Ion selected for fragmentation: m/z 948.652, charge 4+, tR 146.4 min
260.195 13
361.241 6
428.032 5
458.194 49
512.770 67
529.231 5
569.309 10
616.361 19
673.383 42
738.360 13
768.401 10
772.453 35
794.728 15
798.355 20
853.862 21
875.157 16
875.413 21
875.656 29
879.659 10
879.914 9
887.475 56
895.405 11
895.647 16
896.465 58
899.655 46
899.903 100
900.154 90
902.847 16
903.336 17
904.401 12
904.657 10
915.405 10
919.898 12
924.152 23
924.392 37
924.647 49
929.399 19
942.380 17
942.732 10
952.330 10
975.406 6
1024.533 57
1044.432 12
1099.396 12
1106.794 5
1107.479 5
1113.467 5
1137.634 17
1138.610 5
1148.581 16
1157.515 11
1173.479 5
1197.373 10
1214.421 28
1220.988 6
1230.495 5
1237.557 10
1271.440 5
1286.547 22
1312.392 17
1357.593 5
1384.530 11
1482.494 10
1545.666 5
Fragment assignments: {"y2": 260.195, "y3": 361.241, "y6": 616.361, "y7": 673.383, "y8": 772.453, "y9": 887.475, "y10": 1024.533, "y10(2+)": 512.770, "y11": 1137.634, "y11(2+)": 569.309, "y17(2+)": 896.465, "y22(3+)": 794.728, "b4": 458.194, "b5": 529.231, "b22(2+)": 1271.440, "b24(2+)": 1384.530, "b11-H3PO4": 1197.373, "b12-H3PO4": 1312.392, "b14-H3PO4": 1482.494, "precursor-H3PO4(4+)": 924.152}
Possible sequences:
- RGEDAGMS[+79.9663]S[+79.9663]EDDGLPRS[+79.9663]PPEMSLLHDVGPGTTIK: 80%
Precursor neutral mass: 3790.579 Da

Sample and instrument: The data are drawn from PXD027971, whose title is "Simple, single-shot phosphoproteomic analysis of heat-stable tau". Organisms in this study: Macaca mulatta and Rattus norvegicus. The sample: material: dorsolateral prefrontal cortex; time: 25.3 years of age; age group: aged; extract: heat-stable fraction, TiO2 phosphopeptide enrichment. Proteolytic enzyme: trypsin. Spectrometer: Q Exactive.